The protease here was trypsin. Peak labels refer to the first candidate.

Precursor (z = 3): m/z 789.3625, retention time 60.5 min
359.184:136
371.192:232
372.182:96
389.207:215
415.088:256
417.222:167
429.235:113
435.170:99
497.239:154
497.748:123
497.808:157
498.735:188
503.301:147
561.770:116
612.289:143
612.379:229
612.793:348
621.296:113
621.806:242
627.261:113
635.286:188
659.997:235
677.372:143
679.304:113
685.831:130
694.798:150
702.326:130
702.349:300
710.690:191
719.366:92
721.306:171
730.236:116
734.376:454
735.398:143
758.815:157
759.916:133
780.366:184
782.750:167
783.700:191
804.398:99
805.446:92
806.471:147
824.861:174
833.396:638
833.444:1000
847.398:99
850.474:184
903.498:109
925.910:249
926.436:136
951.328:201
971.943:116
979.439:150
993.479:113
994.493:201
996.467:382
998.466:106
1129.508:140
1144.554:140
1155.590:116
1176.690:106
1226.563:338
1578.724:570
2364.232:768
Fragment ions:
  359.184 b6-NH3++
  372.182 y3-NH3
  389.207 y3
  417.222 b7++
  497.239 b8++
  498.735 y8++
  561.770 b9-H2O++
  612.289 b10-H2O++
  612.793 b10-NH3++
  621.296 b10++
  685.831 b11++
  734.376 b6
  758.815 y12-NH3++
  783.700 precursor-NH3+++
  805.446 a7
  824.861 b13++
  833.396 y7
  833.444 b7
  979.439 y8-NH3
  993.479 b8
  996.467 y8
  1226.563 y10
Best candidate: RLDTTFVC[+57.0215]FTEYDDTIQNK - almost certain
Monoisotopic mass: 2365.0896 Da | Precursor error: -10.1 ppm | Explained intensity: 42% | Order not shown by the fragments: R1-F6, D14-I16, Q17-K19